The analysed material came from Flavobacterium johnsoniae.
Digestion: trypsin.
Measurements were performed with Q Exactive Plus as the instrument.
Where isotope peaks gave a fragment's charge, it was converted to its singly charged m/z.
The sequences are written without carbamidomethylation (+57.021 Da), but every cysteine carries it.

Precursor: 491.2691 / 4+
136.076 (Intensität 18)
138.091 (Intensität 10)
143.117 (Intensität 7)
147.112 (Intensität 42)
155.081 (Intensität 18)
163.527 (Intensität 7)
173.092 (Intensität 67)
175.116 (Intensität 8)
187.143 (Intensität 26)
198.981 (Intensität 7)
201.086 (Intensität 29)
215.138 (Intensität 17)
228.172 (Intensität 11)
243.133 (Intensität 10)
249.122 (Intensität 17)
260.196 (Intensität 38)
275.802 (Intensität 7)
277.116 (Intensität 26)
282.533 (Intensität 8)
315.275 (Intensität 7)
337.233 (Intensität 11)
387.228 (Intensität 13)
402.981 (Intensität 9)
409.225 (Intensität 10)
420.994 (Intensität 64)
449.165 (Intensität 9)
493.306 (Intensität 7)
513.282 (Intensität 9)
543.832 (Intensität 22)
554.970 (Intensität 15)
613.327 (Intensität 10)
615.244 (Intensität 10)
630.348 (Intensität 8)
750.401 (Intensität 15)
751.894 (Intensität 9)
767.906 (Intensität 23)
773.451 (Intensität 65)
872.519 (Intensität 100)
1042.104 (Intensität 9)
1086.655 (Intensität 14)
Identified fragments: y7+ 872.52, a2+ 173.09, y6+ 773.45, y1+ 147.11, y2+ 260.20, b2+ 201.09, internal-FE 277.12, internal-TL-CO 187.14, y13++ 767.91, y9++ 543.83, internal-TL 215.14, internal-FE-CO 249.12, y14+++ 554.97, y9+ 1086.66, y6++ 387.23, internal-VK 228.17, internal-IE 243.13, internal-FEGD 449.17, y8++ 493.31
Peptide candidates:
#1 AEVKFEGDTLVN[Deamidated]RIELK: very likely
Elemental formula: C87H144N22O29; Calculated monoisotopic mass: 1961.0470 Da; Mass error: +0.2 ppm; Share of listed intensity explained: 68%; Source protein: Green fluorescent protein (GFP, P42212); Residues: 110-126; Organism: Aequorea victoria; Neutral mass: 1961.047 Da